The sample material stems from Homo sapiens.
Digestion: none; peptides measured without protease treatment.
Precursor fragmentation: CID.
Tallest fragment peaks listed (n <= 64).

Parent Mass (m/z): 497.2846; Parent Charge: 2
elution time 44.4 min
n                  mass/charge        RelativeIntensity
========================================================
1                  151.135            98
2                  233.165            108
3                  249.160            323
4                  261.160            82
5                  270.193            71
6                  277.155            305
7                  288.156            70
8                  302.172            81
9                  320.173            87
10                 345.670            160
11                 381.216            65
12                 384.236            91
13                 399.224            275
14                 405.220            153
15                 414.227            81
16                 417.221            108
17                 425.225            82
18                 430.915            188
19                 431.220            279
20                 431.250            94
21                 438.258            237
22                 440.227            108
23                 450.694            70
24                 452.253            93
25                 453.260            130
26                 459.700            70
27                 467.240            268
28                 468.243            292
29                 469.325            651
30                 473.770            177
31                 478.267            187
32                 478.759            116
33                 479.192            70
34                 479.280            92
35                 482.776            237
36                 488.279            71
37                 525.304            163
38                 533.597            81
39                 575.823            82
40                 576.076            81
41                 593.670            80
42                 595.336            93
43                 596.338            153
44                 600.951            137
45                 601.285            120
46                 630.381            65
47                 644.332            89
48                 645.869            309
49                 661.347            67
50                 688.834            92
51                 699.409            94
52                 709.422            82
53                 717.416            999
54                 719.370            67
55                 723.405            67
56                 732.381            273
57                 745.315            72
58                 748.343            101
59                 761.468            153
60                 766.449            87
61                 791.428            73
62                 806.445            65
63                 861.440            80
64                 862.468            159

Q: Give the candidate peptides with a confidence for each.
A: YLSAKVEAL (very high)

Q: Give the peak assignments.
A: y7 = 717.416, a2 = 249.160, b2 = 277.155, b8 = 862.468, y7-H2O = 699.409, y4 = 431.250, b7 = 791.428, parent-H2O^2 = 488.279, y6 = 630.381

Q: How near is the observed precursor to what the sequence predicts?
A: Theoretical m/z 497.2844; mass error +0.4 ppm.

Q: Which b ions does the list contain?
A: b2, b7 and b8.

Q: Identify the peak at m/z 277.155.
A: At m/z 277.155 the ion is b2, which denotes the first 2 residues (YL), charge 1+.